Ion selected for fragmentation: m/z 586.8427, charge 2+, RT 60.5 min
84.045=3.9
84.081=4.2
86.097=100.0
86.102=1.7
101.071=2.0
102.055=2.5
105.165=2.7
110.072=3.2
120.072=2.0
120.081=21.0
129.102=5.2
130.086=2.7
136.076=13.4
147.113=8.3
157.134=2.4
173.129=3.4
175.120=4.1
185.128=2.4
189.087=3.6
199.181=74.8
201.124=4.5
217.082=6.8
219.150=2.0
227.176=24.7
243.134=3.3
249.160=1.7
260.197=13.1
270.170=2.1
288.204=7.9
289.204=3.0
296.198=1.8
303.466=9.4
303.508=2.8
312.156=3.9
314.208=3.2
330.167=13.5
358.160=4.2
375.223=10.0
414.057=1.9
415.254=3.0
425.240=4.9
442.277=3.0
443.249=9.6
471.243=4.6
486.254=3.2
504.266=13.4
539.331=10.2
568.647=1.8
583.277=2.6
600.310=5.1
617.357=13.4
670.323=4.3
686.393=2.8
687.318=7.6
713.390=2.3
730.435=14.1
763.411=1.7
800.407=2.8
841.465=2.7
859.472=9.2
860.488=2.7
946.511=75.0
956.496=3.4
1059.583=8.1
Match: LLSELIEDLK
Confidence: 99%
Mods: none
Chemical formula: C53H93N11O18
Monoisotopic mass: 1171.6700 Da
Precursor error: +0.7 ppm
Matched intensity: 77%
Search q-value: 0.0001
Protein: Protein purity of essence (poe, Q9VLT5)
Position in protein: 470-479
Taxon: Drosophila melanogaster
Precursor neutral mass: 1171.671 Da
Labelled peaks:
  84.05 immonium E-H2O
  84.08 immonium K-NH3
  86.10 immonium L/I
  102.06 immonium E
  129.10 y1-H2O
  130.09 y1-NH3
  147.11 y1
  173.13 internal-LS-CO
  189.09 internal-SE-CO
  199.18 a2
  201.12 internal-LS
  217.08 internal-SE
  227.18 b2
  243.13 internal-EL
  260.20 y2
  296.20 b3-H2O
  312.16 internal-LSE-H2O
  314.21 b3
  330.17 internal-LSE
  358.16 internal-IED
  375.22 y3
  415.25 a4
  425.24 b4-H2O
  443.25 b4
  471.24 internal-LIED
  486.25 y4-H2O
  504.27 y4
  617.36 y5
  730.44 y6
  841.47 y7-H2O
  859.47 y7
  946.51 y8
  1059.58 y9

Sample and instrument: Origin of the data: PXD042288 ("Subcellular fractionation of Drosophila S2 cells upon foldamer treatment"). Taxon: Drosophila melanogaster. Sample details: material: cultured cells; medium: Schneider's Drosophila medium; time: 48 h. The digesting enzyme was trypsin. Data were collected with HCD fragmentation on Q Exactive HF.